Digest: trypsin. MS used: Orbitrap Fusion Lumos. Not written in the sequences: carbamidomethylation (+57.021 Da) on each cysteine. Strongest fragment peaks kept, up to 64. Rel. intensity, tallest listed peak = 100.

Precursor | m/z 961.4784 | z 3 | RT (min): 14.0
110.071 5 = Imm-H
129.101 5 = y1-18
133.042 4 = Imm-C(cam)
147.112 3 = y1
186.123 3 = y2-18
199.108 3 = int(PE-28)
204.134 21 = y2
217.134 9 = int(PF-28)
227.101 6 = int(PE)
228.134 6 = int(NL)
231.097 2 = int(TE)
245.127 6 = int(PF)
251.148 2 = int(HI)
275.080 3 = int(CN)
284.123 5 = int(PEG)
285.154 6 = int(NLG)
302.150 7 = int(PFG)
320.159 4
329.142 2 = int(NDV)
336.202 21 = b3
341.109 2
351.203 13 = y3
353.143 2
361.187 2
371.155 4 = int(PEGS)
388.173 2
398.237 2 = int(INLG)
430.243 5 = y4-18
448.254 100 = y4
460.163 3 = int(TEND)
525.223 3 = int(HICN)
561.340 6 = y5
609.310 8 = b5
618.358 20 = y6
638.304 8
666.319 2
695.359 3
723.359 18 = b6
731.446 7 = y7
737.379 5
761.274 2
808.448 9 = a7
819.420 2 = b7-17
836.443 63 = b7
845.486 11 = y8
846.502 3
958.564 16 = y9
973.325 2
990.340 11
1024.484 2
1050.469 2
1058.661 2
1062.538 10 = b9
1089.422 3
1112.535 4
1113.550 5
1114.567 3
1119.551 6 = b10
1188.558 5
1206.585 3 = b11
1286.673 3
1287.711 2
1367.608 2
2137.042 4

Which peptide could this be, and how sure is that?
VVHICNLPEGSCTENDVINLGLPFGK
Assignment confidence: very high

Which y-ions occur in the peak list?
y1, y2, y3, y4, y5, y6, y7, y8 and y9.

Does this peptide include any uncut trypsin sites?
Zero missed sites.

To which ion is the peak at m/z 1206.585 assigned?
The m/z 1206.585 peak is b11, meaning the first 11 residues (VVHICNLPEGS), charge 1+.

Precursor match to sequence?
Error in ppm: +1.1 (calculated m/z 961.4774).